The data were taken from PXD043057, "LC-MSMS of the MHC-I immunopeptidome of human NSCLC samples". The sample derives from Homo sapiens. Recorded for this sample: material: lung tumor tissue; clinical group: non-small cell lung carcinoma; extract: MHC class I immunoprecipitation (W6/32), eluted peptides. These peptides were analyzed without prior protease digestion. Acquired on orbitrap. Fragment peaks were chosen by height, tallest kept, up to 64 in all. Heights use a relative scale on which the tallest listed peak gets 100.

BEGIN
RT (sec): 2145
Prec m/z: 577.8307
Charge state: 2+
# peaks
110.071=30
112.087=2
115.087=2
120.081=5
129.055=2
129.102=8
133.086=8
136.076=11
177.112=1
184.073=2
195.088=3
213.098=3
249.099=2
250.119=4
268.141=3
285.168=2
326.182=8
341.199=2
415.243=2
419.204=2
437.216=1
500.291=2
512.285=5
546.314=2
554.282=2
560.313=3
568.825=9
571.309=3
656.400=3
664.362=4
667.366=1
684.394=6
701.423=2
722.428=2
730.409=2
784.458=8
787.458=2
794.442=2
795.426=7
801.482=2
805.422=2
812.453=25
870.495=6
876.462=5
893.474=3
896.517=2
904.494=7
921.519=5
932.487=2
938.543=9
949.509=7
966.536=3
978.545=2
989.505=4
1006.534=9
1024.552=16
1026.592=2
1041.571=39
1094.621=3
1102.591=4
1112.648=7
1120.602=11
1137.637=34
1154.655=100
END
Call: QRFRLQHGL
Confidence: very high, 99%
Mods: none
Chemical formula: C51H83N19O12
Monoisotopic mass: 1153.6469 Da
Explained intensity: 50%
Cleavages seen: 6 of 8
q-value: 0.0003
Protein's organism: Homo sapiens
Measured neutral mass: 1153.647 Da
Peak assignments: [(1154.655, "parent"), (110.071, "Imm-H"), (812.453, "b6-NH3"), (938.543, "a7"), (1006.534, "b8-NH3"), (568.825, "parent-H2O^2+"), (326.182, "y3"), (949.509, "b7-NH3"), (870.495, "y7"), (684.394, "b5-NH3"), (120.081, "Imm-F"), (512.285, "b8^2+"), (268.141, "b2-NH3"), (571.309, "b4-NH3"), (966.536, "b7"), (415.243, "b6^2+"), (1026.592, "y8"), (701.423, "b5"), (285.168, "b2"), (112.087, "Imm-R-NH3"), (437.216, "y4-NH3")]